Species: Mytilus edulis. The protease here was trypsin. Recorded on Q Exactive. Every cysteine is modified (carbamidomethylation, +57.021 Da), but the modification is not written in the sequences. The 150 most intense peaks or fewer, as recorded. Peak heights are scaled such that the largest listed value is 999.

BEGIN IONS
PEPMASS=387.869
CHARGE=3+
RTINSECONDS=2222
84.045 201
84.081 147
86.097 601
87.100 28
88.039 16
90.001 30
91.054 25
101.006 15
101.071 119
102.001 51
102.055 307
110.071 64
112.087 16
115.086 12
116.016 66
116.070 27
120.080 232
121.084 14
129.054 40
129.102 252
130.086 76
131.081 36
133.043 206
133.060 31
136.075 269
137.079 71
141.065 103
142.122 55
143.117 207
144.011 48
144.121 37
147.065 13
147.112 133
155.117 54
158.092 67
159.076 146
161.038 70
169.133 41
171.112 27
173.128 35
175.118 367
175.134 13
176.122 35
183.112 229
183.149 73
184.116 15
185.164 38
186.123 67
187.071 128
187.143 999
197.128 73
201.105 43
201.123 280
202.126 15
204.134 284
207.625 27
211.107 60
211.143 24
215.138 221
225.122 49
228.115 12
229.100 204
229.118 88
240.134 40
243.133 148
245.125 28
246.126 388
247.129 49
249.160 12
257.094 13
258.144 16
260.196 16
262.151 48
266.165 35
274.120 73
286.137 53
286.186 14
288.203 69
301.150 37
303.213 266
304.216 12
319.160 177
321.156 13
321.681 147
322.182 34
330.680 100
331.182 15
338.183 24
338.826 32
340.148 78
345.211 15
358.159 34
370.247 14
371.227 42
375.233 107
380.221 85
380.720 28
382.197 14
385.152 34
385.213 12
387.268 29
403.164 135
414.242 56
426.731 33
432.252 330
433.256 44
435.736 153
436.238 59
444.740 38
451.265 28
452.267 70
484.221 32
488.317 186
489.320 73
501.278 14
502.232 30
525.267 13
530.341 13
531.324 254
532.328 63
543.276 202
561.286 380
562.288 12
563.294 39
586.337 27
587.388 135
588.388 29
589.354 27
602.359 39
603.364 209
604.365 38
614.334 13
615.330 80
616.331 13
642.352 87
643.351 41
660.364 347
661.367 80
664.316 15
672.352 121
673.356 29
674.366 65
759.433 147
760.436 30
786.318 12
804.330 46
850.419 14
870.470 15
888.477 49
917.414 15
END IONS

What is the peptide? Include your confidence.
1. CLEVEVEKR (0.99)

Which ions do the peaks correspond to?
86.097 is immonium L/I | 246.126 is a2 | 175.118 is y1 | 660.364 is y5 | 432.252 is y3 | 102.055 is immonium E | 303.213 is y2 | 531.324 is y4 | 133.043 is a1 | 84.045 is immonium E-H2O | 435.736 is y7-H2O++ | 321.681 is y5-H2O++ | 759.433 is y6 | 84.081 is immonium K-NH3 | 403.164 is b3 | 642.352 is y5-H2O | 380.221 is y6++ | 661.367 is y5 13C | 340.148 is int EVE-H2O | 274.120 is b2 | 158.092 is y1-NH3 | 532.328 is y4 13C | 436.238 is y7-H2O++ 13C | 414.242 is y3-H2O | 247.129 is a2 13C | 888.477 is y7 | 433.256 is y3 13C | 643.351 is y5-H2O 13C | 444.740 is y7++ | 266.165 is y4++ | 176.122 is y1 13C | 322.182 is y5-H2O++ 13C | 385.152 is b3-H2O | 358.159 is int EVE | 484.221 is b4-H2O | 760.436 is y6 13C | 502.232 is b4 | 380.720 is y6++ 13C | 87.100 is immonium L/I 13C | 207.625 is y3-H2O++ | 112.087 is immonium R-NH3 | 870.470 is y7-H2O | 286.186 is y2-NH3 | 382.197 is prec-NH3+++ | 501.278 is y8++ | 304.216 is y2 13C